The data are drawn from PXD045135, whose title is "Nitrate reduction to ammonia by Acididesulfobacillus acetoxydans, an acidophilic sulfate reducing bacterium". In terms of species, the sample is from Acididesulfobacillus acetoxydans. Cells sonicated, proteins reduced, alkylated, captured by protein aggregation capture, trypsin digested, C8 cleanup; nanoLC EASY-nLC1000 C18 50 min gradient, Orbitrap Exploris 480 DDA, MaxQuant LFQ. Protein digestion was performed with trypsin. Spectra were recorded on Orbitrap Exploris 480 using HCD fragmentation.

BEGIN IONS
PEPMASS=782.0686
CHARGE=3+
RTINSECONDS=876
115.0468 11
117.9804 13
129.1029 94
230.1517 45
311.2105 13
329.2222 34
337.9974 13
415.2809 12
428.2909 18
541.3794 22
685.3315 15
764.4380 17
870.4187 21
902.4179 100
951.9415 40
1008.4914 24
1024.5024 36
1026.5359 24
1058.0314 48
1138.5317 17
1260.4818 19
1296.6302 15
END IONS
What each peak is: 1024.5024 y(10), 1138.5317 y(11), 1296.6302 y(13), 902.4179 y(18)^2, 951.9415 y(19)^2, 1008.4914 y(20)^2, 1058.0314 y(21)^2, 230.1517 b(2), 329.2222 b(3), 541.3794 b(5), 870.4187 y(18)-CH4SO^2, 311.2105 b(3)-H2O
Call: TKVIVPDSAHGTNPATAAM(ox)AGYR (confidence 90%)
PTMs: oxidation on M19
Molecular formula: C100H162N30O33S
Monoisotopic mass: 2343.1641 Da
Share of listed intensity explained: 64%
From protein: Probable glycine dehydrogenase (decarboxylating) subunit 2 (gcvPB, A0A8S0X104)
Location: 163-185
Taxon: Acididesulfobacillus acetoxydans
Observed mass: 2343.184 Da